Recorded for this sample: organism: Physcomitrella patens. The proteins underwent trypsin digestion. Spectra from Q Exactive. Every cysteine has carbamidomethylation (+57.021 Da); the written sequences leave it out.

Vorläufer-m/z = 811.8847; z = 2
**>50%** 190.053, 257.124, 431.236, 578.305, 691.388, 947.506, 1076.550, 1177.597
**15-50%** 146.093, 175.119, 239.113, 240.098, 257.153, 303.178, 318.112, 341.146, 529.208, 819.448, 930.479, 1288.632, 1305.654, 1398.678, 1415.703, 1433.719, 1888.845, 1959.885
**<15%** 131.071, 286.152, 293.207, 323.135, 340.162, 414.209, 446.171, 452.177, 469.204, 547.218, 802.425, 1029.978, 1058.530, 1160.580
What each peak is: 175.119 y1 +R | 303.178 y2 +Q | 431.236 y3 +Q | 578.305 y4 +F | 691.388 y5 +L | 819.448 y6 +Q | 947.506 y7 +Q | 1076.550 y8 +E | 1177.597 y9 +T | 1305.654 y10 +Q | 1433.719 y11 +Q | 190.053 b1 +(ac)-M(ox) | 318.112 b2 +Q | 446.171 b3 +Q | 547.218 b4 +T | 286.152 y2-NH3 | 414.209 y3-NH3 | 802.425 y6-NH3 | 930.479 y7-NH3 | 1058.530 y8-H2O | 1160.580 y9-NH3 | 1288.632 y10-NH3 | 1415.703 y11-H2O | 529.208 b4-H2O | 257.124 internal QQ
Rank 1: (ac)-M(ox)QQTEQQLFQQR - 99%
Modifications: acetylation on the N-terminus and oxidation on M1; Elemental formula: C67H107N21O24S; Mass error: +1.8 ppm; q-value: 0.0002; Protein match: RRM domain-containing protein (LOC112279194, A0A2K1L0S1); Position in protein: 1-12